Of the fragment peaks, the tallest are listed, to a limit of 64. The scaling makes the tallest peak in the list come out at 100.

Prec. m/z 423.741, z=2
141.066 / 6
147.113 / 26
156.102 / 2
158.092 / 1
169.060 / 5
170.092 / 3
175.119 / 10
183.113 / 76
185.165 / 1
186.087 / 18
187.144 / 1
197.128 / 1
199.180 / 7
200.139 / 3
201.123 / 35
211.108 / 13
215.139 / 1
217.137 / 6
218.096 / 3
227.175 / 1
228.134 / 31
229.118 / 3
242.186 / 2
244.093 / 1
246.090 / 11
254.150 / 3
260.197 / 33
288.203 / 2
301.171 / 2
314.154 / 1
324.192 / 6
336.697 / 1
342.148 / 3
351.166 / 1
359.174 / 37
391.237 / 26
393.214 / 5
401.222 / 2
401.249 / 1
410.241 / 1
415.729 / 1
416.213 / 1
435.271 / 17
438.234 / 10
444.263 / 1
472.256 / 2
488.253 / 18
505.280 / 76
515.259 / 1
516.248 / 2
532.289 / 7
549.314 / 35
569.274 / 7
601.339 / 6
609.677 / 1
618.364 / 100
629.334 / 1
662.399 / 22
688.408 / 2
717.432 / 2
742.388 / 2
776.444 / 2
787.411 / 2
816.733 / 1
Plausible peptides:
* EVLNMLK | secure, 99%
Mods: none
Molecular formula: C37H67N9O11S
Theoretical neutral mass: 845.4681 Da
Cleavages seen: 6 of 6
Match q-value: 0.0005
Protein: Golgi apparatus protein 1 (Glg1, Q61543)
Position in protein: 1045-1051
Neutral mass: 845.467 Da
Residues whose order the peaks leave open: none
Matched peaks:
141.066 / 6 (n/a)
147.113 / 26 (y1)
156.102 / 2 (n/a)
158.092 / 1 (n/a)
169.060 / 5 (n/a)
170.092 / 3 (n/a)
175.119 / 10 (n/a)
183.113 / 76 (n/a)
185.165 / 1 (n/a)
186.087 / 18 (n/a)
187.144 / 1 (n/a)
197.128 / 1 (n/a)
199.180 / 7 (n/a)
200.139 / 3 (internal LN-CO)
201.123 / 35 (a2)
211.108 / 13 (b2-H2O)
215.139 / 1 (n/a)
217.137 / 6 (n/a)
218.096 / 3 (internal NM-CO)
227.175 / 1 (n/a)
228.134 / 31 (internal LN)
229.118 / 3 (b2)
242.186 / 2 (y2-H2O)
244.093 / 1 (n/a)
246.090 / 11 (internal NM)
254.150 / 3 (n/a)
260.197 / 33 (y2)
288.203 / 2 (n/a)
301.171 / 2 (y5-NH3++)
314.154 / 1 (n/a)
324.192 / 6 (b3-H2O)
336.697 / 1 (n/a)
342.148 / 3 (n/a)
351.166 / 1 (n/a)
359.174 / 37 (internal LNM)
391.237 / 26 (y3)
393.214 / 5 (n/a)
401.222 / 2 (n/a)
401.249 / 1 (n/a)
410.241 / 1 (n/a)
415.729 / 1 (n/a)
416.213 / 1 (n/a)
435.271 / 17 (n/a)
438.234 / 10 (b4-H2O)
444.263 / 1 (n/a)
472.256 / 2 (internal LNML)
488.253 / 18 (y4-NH3)
505.280 / 76 (y4)
515.259 / 1 (n/a)
516.248 / 2 (n/a)
532.289 / 7 (n/a)
549.314 / 35 (n/a)
569.274 / 7 (b5-H2O)
601.339 / 6 (y5-NH3)
609.677 / 1 (n/a)
618.364 / 100 (y5)
629.334 / 1 (n/a)
662.399 / 22 (n/a)
688.408 / 2 (n/a)
717.432 / 2 (y6)
742.388 / 2 (n/a)
776.444 / 2 (n/a)
787.411 / 2 (n/a)
816.733 / 1 (n/a)

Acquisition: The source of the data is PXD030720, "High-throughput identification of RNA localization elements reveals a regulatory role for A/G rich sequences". Species sampled: Mus musculus. Sample conditions: material: RNA pull-down eluate from differentiated neuronal cell lysate; extract: desthiobiotinylated RNA affinity purification. The sample was digested using trypsin. Tandem mass spectra were obtained on Q Exactive HF. Fragment m/z values are singly charged equivalents where a charge could be assigned, and as recorded otherwise.